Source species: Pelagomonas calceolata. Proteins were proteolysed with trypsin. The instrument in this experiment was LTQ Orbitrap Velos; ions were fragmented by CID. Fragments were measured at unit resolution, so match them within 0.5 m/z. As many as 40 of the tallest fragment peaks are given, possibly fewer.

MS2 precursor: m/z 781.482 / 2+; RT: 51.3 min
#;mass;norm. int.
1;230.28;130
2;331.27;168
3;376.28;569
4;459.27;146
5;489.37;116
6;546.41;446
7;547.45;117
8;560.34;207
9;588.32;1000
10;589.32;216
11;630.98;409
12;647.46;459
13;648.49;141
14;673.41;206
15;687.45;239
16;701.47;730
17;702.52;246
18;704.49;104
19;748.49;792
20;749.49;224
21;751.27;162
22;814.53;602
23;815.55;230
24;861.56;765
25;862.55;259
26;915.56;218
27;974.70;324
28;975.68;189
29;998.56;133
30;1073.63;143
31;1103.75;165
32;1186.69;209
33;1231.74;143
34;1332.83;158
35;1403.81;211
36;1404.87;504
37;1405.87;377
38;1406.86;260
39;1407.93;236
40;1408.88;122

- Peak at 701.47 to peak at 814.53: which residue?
  Spacing 113.06 -> leucine or isoleucine (L/I), residue mass 113.08.

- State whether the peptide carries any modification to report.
  Yes, the peptide is modified: a TMT 6/10/11-plex tag on the N-terminus and a TMT 6/10/11-plex tag on K10.

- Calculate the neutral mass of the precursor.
  1560.949 Da [(m/z − 1.00728) × 2].

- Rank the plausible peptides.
  (tmt)-TQEILTTGIK(tmt) (99%)

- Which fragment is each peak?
  331.27 b1
376.28 y1
459.27 b2
489.37 y2
546.41 y3
547.45 y3 13C
560.34 a3
588.32 b3
589.32 b3 13C
647.46 y4
648.49 y4 13C
673.41 a4
701.47 b4
702.52 b4 13C
748.49 y5
749.49 y5 13C
814.53 b5
815.55 b5 13C
861.56 y6
862.55 y6 13C
915.56 b6
974.70 y7
975.68 y7 13C
998.56 b7-H2O
1073.63 b8
1103.75 y8
1186.69 b9
1231.74 y9